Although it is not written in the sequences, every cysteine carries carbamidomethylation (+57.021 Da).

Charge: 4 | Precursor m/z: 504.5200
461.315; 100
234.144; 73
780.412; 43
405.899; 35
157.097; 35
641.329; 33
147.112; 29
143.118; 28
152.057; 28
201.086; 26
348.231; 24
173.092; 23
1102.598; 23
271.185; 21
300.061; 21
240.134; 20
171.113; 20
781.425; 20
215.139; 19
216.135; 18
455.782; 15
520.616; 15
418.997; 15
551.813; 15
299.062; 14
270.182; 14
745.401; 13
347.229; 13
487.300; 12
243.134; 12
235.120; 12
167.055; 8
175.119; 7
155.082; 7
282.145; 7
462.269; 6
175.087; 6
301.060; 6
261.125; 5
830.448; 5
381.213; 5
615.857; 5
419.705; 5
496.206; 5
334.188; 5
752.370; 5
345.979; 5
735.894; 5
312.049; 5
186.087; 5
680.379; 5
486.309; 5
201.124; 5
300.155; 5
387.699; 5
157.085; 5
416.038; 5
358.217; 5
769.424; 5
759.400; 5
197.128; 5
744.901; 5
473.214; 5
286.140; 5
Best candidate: [+43.0058]-LEAVAEEKPHVKPYFSK, 99%
Share of listed intensity explained: 35%
Bonds covered: 12 of 16
Protein: Myosin light chain kinase, smooth muscle (MYLK, Q15746)
Species: Homo sapiens
Neutral mass: 2014.051 Da
Fragment matches:
m/z 147.112: y1
m/z 157.097: b1
m/z 216.135: y2-H2O
m/z 234.144: y2
m/z 282.145: EAV-H2O internal
m/z 286.140: b2
m/z 300.155: EAV internal
m/z 334.188: PHV internal
m/z 381.213: y3
m/z 520.616: y13³⁺
m/z 551.813: y9²⁺
m/z 615.857: y10²⁺
m/z 641.329: y5
m/z 680.379: y11²⁺
m/z 735.894: y12-H2O²⁺
m/z 744.901: y12²⁺
m/z 769.424: y6
m/z 780.412: y13²⁺
m/z 1102.598: y9

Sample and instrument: Biological source: Homo sapiens. Sample details: material: lung tissue; clinical group: adjacent non-tumor lung; method: label-free LC-MS/MS, Q Exactive, basic reversed-phase fractionation; fraction: bRPLC fraction 05. Fragmentation was done with HCD.